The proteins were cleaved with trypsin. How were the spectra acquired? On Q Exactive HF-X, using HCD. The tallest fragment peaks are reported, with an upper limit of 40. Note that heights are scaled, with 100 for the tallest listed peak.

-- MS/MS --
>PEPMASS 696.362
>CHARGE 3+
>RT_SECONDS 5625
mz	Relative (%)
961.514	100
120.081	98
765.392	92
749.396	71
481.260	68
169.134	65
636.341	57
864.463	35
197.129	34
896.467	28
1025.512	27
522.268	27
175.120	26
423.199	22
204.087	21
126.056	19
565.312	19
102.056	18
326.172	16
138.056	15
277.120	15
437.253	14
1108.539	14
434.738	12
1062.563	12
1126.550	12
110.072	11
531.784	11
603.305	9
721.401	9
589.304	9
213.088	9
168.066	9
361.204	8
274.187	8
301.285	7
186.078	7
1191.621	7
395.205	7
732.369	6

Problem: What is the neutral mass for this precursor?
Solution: First m/z − 1.00728, then × 3: 2086.064 Da.

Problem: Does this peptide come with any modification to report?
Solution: Yes, the following: deamidation on N1.

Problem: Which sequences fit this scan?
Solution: N[Deamidated]AVHVNLFETPVEAQYVR (probable)

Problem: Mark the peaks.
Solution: {"102.056": "immonium E", "110.072": "immonium H", "120.081": "immonium F", "169.134": "PV-CO internal", "175.120": "y1", "197.129": "PV internal", "274.187": "y2", "277.120": "FE internal", "326.172": "PVE internal", "395.205": "a4", "423.199": "b4", "437.253": "y3", "481.260": "y8^2+", "522.268": "b5", "531.784": "y9^2+", "565.312": "y4", "603.305": "b11-H2O^2+", "721.401": "a7", "732.369": "b7-NH3", "749.396": "b7", "765.392": "y6", "864.463": "y7", "896.467": "b8", "961.514": "y8", "1025.512": "b9", "1062.563": "y9", "1108.539": "b10-H2O", "1126.550": "b10"}

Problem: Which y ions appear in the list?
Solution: y1, y2, y3, y4, y6, y7, y8 and y9.

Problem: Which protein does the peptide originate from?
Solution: Lactadherin (MFGE8, Q08431), residues 189 to 206.

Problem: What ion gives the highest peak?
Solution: The peak at m/z 961.514 is the ion y8, which here means the last 8 residues (PVEAQYVR), charge 1+.